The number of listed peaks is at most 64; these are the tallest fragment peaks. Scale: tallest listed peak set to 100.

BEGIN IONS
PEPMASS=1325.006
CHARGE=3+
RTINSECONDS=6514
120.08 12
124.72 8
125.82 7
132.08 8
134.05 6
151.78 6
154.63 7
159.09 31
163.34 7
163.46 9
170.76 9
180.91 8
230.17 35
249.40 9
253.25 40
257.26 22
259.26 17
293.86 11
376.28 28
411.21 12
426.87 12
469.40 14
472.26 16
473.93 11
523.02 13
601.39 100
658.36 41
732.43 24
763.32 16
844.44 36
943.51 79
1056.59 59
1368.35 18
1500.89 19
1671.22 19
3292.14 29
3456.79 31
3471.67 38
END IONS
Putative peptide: (tmt)-LGEEWVLWASEEFGFITPSDSVSTGSSIMPQK(tmt) [tentative]
Fragment annotation: y1 at 376.28, y3 at 601.39, y4 at 732.43, b4 at 658.36, b5 at 844.44, b6 at 943.51, b7 at 1056.59, Imm-F at 120.08, Imm-W at 159.09, tag ion at 230.17

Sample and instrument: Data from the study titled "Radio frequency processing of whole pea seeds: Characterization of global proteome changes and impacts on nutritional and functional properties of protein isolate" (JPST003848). Derived from Lathyrus oleraceus subsp. oleraceus. Recorded for this sample: material: seed protein isolate. Proteolysis was carried out with trypsin. Tandem mass spectra were obtained on Q Exactive.